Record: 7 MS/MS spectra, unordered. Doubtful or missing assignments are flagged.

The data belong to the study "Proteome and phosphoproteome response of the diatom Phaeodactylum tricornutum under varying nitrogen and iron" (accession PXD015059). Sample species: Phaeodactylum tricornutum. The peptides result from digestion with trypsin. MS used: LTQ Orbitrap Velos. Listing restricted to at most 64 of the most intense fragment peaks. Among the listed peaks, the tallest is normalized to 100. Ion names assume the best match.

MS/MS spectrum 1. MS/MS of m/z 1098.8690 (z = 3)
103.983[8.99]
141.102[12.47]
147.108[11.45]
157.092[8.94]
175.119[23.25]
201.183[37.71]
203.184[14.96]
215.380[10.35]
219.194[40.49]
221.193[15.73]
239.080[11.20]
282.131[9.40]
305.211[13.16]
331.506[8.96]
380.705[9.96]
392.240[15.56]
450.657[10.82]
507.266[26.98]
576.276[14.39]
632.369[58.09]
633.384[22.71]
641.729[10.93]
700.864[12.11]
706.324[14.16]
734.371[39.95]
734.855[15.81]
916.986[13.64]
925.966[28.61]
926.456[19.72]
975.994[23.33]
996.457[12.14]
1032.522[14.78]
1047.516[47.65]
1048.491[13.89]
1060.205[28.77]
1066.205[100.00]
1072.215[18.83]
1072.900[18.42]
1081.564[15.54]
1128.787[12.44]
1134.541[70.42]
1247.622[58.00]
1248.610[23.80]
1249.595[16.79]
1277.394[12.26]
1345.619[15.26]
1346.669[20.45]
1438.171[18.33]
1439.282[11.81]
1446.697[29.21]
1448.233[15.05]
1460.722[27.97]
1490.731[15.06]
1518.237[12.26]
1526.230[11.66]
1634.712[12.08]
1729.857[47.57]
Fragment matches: 175.119 y1; 305.211 intact tag; 392.240 b1; 507.266 b2; 632.369 y6; 734.371 b8-H3PO4^2; 925.966 b12-H3PO4^2; 1047.516 y10; 1066.205 prec-H3PO4^3; 1081.564 y18^2; 1134.541 y11; 1247.622 y12; 1346.669 y13; 1460.722 y14; 1729.857 y17
Peptide call: (+304.21)-SDS(+79.97)ESENK(+304.21)PTANVISGNEDSASLVR
How sure: 60%
Also possible: (+304.21)-SDSES(+79.97)ENK(+304.21)PTANVISGNEDSASLVR, 30%
Source protein: HSF-type DNA-binding domain-containing protein (PTTT1_LOCUS31427, A0A8J9T8X4) | Protein's organism: Phaeodactylum tricornutum

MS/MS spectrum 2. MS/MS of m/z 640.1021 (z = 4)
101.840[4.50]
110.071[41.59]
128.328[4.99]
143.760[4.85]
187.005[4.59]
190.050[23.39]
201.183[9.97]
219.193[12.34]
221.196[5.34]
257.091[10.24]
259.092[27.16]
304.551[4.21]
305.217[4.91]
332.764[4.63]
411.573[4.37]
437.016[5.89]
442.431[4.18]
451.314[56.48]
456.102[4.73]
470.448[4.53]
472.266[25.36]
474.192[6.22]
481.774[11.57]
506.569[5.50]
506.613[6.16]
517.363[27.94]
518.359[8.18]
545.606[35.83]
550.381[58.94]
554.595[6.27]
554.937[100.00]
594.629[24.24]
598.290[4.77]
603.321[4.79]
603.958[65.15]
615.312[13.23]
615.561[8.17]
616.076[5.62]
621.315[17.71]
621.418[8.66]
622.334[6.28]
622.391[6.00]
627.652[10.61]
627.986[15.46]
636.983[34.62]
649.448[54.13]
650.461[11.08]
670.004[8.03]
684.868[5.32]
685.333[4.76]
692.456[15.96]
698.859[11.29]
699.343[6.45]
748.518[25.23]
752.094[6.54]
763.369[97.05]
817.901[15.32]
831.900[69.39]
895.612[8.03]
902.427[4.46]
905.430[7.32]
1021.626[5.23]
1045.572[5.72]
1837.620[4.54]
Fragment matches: 110.071 immonium H; 259.092 internal-EE; 451.314 y1; 550.381 y2; 554.937 b11^3; 603.958 b12^3; 636.983 b13^3; 649.448 y3; 670.004 b14^3; 698.859 b9^2; 748.518 y4; 763.369 b10^2; 831.900 b11^2; 905.430 b12^2
Peptide call: (+304.21)-SVLDNYRDEEHFVVVK(+304.21)
How sure: 90%
Elemental formula: C101[13C]14H181N29[15N]2O34 | Mass error: -0.2 ppm | Cleavages seen: 7 of 15 | Source protein: Uncharacterized protein (PTTT1_LOCUS26089, A0A8J9S890) | Protein's organism: Phaeodactylum tricornutum

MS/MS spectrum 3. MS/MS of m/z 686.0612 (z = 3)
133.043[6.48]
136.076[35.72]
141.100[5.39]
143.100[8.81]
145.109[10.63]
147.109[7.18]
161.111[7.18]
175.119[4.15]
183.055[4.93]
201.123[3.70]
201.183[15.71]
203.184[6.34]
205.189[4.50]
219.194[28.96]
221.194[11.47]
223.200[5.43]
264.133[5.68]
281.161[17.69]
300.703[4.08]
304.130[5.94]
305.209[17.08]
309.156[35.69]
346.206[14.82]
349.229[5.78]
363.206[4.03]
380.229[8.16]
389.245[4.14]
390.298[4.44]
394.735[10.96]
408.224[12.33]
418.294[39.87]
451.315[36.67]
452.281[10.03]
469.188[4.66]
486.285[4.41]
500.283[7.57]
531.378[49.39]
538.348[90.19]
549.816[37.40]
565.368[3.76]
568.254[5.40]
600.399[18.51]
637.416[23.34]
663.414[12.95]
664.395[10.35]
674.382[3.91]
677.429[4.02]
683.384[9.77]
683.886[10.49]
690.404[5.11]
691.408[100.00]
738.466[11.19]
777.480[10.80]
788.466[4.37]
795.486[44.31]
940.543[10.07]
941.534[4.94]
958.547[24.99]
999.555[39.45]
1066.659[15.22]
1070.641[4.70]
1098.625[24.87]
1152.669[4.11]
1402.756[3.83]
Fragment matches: 133.043 immonium C(cam); 136.076 immonium Y; 201.123 internal-TV; 305.209 intact tag; 309.156 internal-PPN; 389.245 y5-H2O^2; 390.298 a1; 408.224 internal-PPNV; 418.294 b1; 451.315 y1; 469.188 internal-C(+57.02)PPN; 531.378 b2; 538.348 y2; 637.416 y3; 663.414 a3; 674.382 y10-H2O^2; 683.384 y10^2; 683.886 y10^2+i; 691.408 b3; 738.466 y4; 777.480 y5-H2O; 788.466 b4; 795.486 y5; 940.543 y6-H2O; 958.547 y6; 999.555 b6; 1098.625 b7
Peptide call: (+304.21)-IIC(+57.02)PPNVYGTVSK(+304.21)
How sure: 99%
Elemental formula: C79[13C]14H154N22[15N]2O25S | Mass error: -1.5 ppm | Cleavages seen: 11 of 12 | Source protein: H(+)-transporting two-sector ATPase (PTTT1_LOCUS9686, A0A8J9X105) | Protein's organism: Phaeodactylum tricornutum

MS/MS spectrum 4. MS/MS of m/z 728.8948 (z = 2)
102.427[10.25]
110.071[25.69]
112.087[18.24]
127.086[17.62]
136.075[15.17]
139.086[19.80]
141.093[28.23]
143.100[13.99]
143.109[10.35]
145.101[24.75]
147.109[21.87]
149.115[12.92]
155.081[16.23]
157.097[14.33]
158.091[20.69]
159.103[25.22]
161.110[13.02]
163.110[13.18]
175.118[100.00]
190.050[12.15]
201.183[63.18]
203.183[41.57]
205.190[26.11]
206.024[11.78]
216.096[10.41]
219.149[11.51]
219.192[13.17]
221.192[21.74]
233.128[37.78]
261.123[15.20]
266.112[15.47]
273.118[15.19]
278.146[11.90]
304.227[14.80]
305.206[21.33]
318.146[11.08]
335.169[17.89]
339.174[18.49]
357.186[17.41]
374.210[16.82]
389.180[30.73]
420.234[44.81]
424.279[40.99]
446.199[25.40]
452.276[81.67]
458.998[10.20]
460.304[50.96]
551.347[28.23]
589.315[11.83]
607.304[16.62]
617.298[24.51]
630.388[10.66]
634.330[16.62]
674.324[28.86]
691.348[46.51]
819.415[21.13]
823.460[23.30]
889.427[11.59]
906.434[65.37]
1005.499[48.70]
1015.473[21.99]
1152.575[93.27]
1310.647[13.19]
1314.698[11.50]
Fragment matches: 112.087 immonium R-NH3; 136.075 immonium Y; 158.091 y1-NH3; 175.118 y1; 273.118 internal-SQG; 357.186 y3-NH3; 374.210 y3; 389.180 internal-PYQ; 424.279 a1; 446.199 internal-QGPY; 452.276 b1; 551.347 b2; 617.298 y5-NH3; 634.330 y5; 674.324 y6-NH3; 691.348 y6; 819.415 y7; 823.460 b5; 889.427 y8-NH3; 906.434 y8; 1005.499 y9
Peptide call: (+304.21)-FVSQGPYQAR
How sure: 99%
Elemental formula: C59[13C]7H101N18[15N]O18 | Mass error: -1.8 ppm | Cleavages seen: 7 of 9 | Source protein: Vacuolar proton pump subunit B (PHATRDRAFT_24978, B7FQQ8) | Protein's organism: Phaeodactylum tricornutum

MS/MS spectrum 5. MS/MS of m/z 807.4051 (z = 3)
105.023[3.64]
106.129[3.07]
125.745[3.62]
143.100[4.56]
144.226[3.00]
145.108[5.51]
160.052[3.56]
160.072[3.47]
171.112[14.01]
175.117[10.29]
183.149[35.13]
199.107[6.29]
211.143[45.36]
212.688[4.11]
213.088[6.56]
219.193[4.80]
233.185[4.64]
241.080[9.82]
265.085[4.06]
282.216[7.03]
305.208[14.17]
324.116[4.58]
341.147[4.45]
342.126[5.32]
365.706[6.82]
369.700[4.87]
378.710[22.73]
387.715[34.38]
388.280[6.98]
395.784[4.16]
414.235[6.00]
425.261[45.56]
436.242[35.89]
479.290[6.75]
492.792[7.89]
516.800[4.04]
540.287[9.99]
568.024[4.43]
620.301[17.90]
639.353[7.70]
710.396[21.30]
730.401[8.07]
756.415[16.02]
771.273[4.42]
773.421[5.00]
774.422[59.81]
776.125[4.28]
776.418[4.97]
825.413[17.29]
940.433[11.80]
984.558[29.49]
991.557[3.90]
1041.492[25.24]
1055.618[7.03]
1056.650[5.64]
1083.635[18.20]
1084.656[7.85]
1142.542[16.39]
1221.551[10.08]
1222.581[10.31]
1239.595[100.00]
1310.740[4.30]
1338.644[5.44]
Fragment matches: 171.112 internal-AV; 175.117 y1; 183.149 internal-PL-CO; 199.107 internal-PT; 211.143 internal-PL; 241.080 b2-H3PO4; 342.126 b3-H3PO4; 387.715 b4-H3PO4^2; 425.261 y3; 436.242 b5-H3PO4^2; 492.792 b6-H3PO4^2; 540.287 y4; 620.301 y11^2; 639.353 y5; 710.396 y6; 774.422 b4-H3PO4; 825.413 y7; 940.433 y8; 984.558 b6-H3PO4; 1041.492 y9; 1083.635 b7-H3PO4; 1142.542 y10; 1222.581 y11-NH3; 1239.595 y11; 1338.644 y12
Peptide call: (+42.01)-S(+79.97)ETK(+304.21)PLVPTTDDAVDHLR
How sure: 80%
Also possible: (+42.01)-SET(+79.97)K(+304.21)PLVPTTDDAVDHLR, 15%
Source protein: Uncharacterized protein (PTTT1_LOCUS27107, A0A8J9X4R0) | Protein's organism: Phaeodactylum tricornutum

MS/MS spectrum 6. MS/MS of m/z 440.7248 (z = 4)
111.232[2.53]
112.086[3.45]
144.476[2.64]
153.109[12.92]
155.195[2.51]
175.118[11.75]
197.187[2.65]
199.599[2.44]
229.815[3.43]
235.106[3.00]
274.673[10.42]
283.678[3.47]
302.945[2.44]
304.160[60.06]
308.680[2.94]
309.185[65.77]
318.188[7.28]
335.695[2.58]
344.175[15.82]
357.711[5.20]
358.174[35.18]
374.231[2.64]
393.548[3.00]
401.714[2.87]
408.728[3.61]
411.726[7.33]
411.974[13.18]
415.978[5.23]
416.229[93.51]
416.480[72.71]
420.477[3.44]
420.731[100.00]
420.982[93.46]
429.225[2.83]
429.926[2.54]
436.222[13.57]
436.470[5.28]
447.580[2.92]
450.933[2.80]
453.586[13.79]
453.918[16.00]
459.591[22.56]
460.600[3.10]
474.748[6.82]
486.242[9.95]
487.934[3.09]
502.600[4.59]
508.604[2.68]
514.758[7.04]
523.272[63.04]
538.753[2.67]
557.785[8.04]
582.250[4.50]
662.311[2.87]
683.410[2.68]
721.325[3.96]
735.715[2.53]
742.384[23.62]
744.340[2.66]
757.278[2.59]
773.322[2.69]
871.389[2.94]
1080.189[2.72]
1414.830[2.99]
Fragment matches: 112.086 immonium R-NH3; 175.118 y1; 274.673 b2^2; 304.160 y2; 309.185 b3-H3PO4^2; 357.711 b4-H3PO4^2; 358.174 b3^2; 393.548 b7^3; 416.229 prec-H3PO4^4; 416.480 prec-H3PO4^4+i; 436.222 prec-H2O^4; 436.470 prec-NH3^4; 474.748 y7^2; 486.242 b9^3; 514.758 y8-NH3^2; 523.272 y8^2; 557.785 y9-H3PO4^2; 582.250 y4; 721.325 y5-NH3; 742.384 internal-PPLRYD
Peptide call: (+304.21)-SRS(+79.97)PPLRYDER
How sure: 98%
Elemental formula: C65[13C]7H119N23[15N]O25P | Mass error: -1.1 ppm | Cleavages seen: 6 of 10 | Source protein: RRM domain-containing protein (PHATRDRAFT_47737, B7G4Q6) | Protein's organism: Phaeodactylum tricornutum

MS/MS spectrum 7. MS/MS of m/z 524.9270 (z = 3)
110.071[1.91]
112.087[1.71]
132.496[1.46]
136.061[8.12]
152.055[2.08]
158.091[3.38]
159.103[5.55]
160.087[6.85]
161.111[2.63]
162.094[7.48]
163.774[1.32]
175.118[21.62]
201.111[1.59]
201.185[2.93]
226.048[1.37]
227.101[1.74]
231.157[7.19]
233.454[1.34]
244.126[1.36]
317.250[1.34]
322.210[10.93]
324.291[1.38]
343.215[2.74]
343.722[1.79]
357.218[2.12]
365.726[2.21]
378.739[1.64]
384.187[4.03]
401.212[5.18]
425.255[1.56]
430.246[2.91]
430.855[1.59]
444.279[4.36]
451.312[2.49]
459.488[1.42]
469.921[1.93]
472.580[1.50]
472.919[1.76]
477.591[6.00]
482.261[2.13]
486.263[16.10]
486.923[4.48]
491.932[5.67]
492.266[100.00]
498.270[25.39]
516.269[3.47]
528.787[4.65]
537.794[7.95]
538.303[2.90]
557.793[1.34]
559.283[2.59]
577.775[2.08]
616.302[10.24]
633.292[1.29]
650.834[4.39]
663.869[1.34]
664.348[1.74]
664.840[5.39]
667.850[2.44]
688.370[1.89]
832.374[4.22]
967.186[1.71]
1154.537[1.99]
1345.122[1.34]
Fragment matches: 112.087 immonium R-NH3; 158.091 y1-NH3; 175.118 y1; 201.111 y3^2; 227.101 internal-PE; 231.157 b1^2; 322.210 b3-H3PO4^2; 365.726 b4-H3PO4^2; 384.187 y3-NH3; 401.212 y3; 430.246 b5-H3PO4^2; 492.266 prec-H3PO4^3; 537.794 b8-H3PO4^2; 559.283 y5; 577.775 b8-H2O^2; 616.302 y6; 650.834 b10-H3PO4^2; 832.374 y8; 1154.537 b8-H2O
Peptide call: (+304.21)-RLS(+79.97)SEGGTPER
How sure: 99%
Elemental formula: C54[13C]7H106N20[15N]O25P | Mass error: -1.3 ppm | Cleavages seen: 6 of 10 | Source protein: USP domain-containing protein (PTTT1_LOCUS12765, A0A8J9T909) | Protein's organism: Phaeodactylum tricornutum